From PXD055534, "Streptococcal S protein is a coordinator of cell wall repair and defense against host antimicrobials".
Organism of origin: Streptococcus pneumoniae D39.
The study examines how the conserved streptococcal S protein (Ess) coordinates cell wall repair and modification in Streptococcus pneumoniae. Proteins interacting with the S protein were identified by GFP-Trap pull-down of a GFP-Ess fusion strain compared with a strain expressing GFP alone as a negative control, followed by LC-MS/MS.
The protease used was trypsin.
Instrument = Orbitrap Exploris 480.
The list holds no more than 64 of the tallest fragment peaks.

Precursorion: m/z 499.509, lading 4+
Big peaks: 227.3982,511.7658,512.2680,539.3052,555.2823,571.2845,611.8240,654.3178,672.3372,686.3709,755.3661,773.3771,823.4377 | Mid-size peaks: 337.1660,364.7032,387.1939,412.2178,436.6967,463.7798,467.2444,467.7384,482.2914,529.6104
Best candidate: ARDIDTTISAQHFGHAVR
Confidence in the match: secure
PTMs: none
Chemical formula: C85H135N29O27
Backbone bonds with an ion: 9 of 17
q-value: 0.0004
From protein: Probable nitronate monooxygenase (fabK, A0A0H2ZNM6)
Location: 213-230
Residues the ladder does not order: A1-D5, A10-Q11, H15-R18
Assigned peaks: 555.2823 (y10^2); 686.3709 (y6); 571.2845 (b5); 539.3052 (y5); 755.3661 (b7-H2O); 773.3771 (b7); 672.3372 (b6); 823.4377 (y7); 611.8240 (y11^2); 512.2680 (y9^2 M+1); 654.3178 (b6-H2O); 511.7658 (y9^2); 467.7384 (y8-NH3^2); 412.2178 (y7^2); 387.1939 (b7^2); 482.2914 (y4)